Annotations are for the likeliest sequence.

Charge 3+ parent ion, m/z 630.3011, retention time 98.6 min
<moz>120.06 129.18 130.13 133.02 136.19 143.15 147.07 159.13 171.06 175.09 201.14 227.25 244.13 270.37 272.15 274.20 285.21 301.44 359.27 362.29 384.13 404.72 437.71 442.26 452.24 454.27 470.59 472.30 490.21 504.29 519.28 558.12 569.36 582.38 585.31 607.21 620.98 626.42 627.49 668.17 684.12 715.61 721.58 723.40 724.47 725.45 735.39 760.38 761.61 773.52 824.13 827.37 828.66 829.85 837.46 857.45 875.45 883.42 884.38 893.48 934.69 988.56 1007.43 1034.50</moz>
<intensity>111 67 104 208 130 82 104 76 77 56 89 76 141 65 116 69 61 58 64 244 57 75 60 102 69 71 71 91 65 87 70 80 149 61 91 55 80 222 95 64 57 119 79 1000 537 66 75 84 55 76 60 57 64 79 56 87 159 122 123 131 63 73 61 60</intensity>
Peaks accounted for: 175.09 y1 +R, 272.15 y2 +P, 359.27 y3 +S, 472.30 y4 +L, 569.36 y5 +P, 285.21 y5 2+, 626.42 y6 +G, 723.40 y7 +P, 362.29 y7 2+, 883.42 y8 +C(+57.02), 442.26 y8 2+, 274.20 b2 +IC(+57.02), 735.39 b6, 893.48 b8 +TG, 454.27 y4-H2O, 159.13 imm W, 627.49 y6 iso1, 724.47 y7 iso1
Match: IC(+57.02)SWMGTGLC(+57.02)PGPLSPR (99%)
Modifications: carbamidomethylation on C2 and carbamidomethylation on C10; Elemental formula: C81H129N23O23S3; Monoisotopic mass: 1887.8794 Da; Error: +1.1 ppm; Explained intensity: 47%; Bond coverage: 11 of 16; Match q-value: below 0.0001; Protein match: ATPase family AAA domain-containing protein 3B (ATAD3B, Q5T9A4); Precursor neutral mass: 1887.881 Da; Residues the ladder does not order: I1-C2, S3-G6, T7-G8

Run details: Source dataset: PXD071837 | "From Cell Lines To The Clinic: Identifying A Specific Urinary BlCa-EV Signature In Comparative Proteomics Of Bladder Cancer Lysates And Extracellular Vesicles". The sample is from Homo sapiens. The peptides come from proteins digested with trypsin. For these measurements the instrument was Orbitrap Eclipse and fragmentation was done by HCD. Expect fragment mass errors of up to 0.5 m/z.